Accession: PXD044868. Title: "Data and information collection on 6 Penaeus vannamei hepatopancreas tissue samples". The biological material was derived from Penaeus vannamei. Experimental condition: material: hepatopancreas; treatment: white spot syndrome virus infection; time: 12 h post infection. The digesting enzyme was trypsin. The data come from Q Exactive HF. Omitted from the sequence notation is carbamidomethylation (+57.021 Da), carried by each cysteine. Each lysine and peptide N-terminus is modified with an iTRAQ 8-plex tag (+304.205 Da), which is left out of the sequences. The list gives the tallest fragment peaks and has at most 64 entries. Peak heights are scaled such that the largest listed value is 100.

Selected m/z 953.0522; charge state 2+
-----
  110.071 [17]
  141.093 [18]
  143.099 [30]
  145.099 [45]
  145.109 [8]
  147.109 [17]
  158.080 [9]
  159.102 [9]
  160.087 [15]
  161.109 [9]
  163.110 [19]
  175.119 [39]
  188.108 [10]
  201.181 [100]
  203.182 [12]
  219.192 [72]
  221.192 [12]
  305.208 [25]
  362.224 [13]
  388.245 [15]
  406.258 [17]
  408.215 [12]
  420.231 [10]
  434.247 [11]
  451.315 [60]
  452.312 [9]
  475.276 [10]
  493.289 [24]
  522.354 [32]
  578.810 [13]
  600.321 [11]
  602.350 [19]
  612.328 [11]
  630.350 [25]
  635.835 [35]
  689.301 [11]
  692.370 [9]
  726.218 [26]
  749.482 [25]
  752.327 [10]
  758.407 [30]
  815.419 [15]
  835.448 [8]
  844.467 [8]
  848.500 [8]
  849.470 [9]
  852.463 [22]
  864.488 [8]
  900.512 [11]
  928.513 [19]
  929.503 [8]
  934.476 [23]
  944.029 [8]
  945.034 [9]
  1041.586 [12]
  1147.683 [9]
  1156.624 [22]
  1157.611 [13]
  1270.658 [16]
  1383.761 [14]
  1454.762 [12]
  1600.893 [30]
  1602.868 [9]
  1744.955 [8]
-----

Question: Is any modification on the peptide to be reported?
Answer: No modification to report.

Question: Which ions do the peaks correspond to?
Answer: 451.315 is y1 +K | 522.354 is y2 +A | 749.482 is y4 +NI | 864.488 is y5 +D | 1147.683 is y8 +GLL | 406.258 is b1 +T | 493.289 is b2 +S | 630.350 is b3 +H | 758.407 is b4 +Q | 815.419 is b5 +G | 928.513 is b6 +L | 1041.586 is b7 +L | 1156.624 is b8 +D | 578.810 is b8 2+ | 1270.658 is b9 +N | 635.835 is b9 2+ | 1383.761 is b10 +I | 692.370 is b10 2+ | 1454.762 is b11 +A | 475.276 is b2-H2O | 612.328 is b3-H2O | 602.350 is a3 | 900.512 is a6 | 944.029 is parent-H2O 2+ | 110.071 is immonium H

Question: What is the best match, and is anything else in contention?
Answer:
- TSHQGLLDNIAK [99%]

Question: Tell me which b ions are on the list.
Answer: b1, b2, b3, b4, b5, b6, b7, b8, b9, b10 and b11.